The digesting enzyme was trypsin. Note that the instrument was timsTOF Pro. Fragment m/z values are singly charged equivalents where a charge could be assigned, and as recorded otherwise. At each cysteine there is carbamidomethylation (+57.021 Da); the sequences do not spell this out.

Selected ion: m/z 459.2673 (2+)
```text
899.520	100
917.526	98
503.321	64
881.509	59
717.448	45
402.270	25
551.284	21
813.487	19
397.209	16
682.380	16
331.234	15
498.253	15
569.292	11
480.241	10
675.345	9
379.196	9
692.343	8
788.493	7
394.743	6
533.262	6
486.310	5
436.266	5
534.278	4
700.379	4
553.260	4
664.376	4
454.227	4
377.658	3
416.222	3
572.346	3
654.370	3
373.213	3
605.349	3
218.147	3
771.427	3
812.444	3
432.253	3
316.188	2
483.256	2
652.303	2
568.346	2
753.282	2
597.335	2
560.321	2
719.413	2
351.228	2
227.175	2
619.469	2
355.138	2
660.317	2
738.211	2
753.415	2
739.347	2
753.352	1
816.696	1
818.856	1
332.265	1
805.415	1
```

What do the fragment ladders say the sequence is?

Converting the precursor at m/z 459.2673 (2+) to neutral mass gives 916.520 Da.

From a start of water plus a proton (19.018), the y ions read from the C-terminal end:
y2 218.147: +199.129 = a gap consistent with A + K
y3 331.234: +113.087 = L/I
y4 402.270: +71.036 = A
y5 503.321: +101.051 = T
y 717.448: +214.127 = a gap consistent with L/I + T
y 788.493: +71.045 = A
From the final y ion to the full peptide (MH+): 129.03 = E

b ions in order from the N-terminus, measured from a proton (1.007):
b 700.379: +699.372 = a stretch of undetermined residues
b 771.427: +71.048 = A
Remaining mass between the last b ion and MH+ - H2O: 128.09 = K

Combined: EA[gap 214.127]TALAK. These steps give only the mass of each gap. Each L may be isoleucine.

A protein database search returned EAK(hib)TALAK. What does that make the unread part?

The gap of 214.127 is K(hib), calculated 214.132.
Total: 916.523 Da calculated, 916.520 Da from the precursor.

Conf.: strong
Peaks accounted for: 218.15 y2; 331.23 y3; 394.74 y7^2; 397.21 b3-H2O; 402.27 y4; 498.25 b4-H2O; 503.32 y5; 569.29 b5-H2O; 682.38 b6-H2O; 700.38 b6; 717.45 y6; 753.42 b7-H2O; 771.43 b7; 788.49 y7; 917.53 precursor